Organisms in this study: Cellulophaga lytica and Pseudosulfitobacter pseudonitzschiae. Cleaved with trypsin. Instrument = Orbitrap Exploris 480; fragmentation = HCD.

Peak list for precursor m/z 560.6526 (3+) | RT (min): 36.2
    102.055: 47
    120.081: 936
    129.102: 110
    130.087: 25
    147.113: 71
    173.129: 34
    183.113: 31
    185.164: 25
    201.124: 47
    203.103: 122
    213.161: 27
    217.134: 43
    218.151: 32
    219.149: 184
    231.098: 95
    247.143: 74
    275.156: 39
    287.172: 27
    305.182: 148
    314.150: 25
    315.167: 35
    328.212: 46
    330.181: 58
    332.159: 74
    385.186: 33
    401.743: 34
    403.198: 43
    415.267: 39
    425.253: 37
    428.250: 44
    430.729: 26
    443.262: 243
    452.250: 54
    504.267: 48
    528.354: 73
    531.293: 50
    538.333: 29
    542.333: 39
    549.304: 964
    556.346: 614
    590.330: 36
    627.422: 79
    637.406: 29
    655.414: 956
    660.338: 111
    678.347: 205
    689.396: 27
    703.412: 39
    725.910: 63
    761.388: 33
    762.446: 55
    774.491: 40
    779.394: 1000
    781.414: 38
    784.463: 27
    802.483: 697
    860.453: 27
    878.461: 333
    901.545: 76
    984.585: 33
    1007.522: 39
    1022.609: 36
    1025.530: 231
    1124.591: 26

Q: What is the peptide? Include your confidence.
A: KGSAVLVFVTEPFSAK (confidence 99%)

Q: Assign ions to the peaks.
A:
imm. E	102.055
imm. F	120.081
y1-H2O	129.102
y1-NH3	130.087
y1	147.113
int VL-CO	185.164
y2-NH3	201.124
int TE-CO	203.103
int VL	213.161
y2	218.151
int VF-CO	219.149
int TE	231.098
int VF	247.143
y5 2+	275.156
y3-H2O	287.172
y3	305.182
int PFS-H2O	314.150
int GSAV	315.167
b7 2+	328.212
int PFS	332.159
b8 2+	401.743
int PFSA	403.198
a5	415.267
b5-H2O	425.253
y8-H2O 2+	430.729
b5	443.262
y4	452.250
y9-H2O 2+	504.267
a6	528.354
y5-H2O	531.293
b6-H2O	538.333
y5	549.304
b6	556.346
a7	627.422
b7-H2O	637.406
b7	655.414
y6-H2O	660.338
y6	678.347
y7-H2O	761.388
a8	774.491
y7	779.394
b8	802.483
y8-H2O	860.453
y8	878.461
b9	901.545
b10-H2O	984.585
y9-H2O	1007.522
y9	1025.530
y10	1124.591

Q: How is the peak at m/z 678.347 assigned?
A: The ion observed at m/z 678.347 is y6. It represents the last 6 residues (EPFSAK), charge 1+.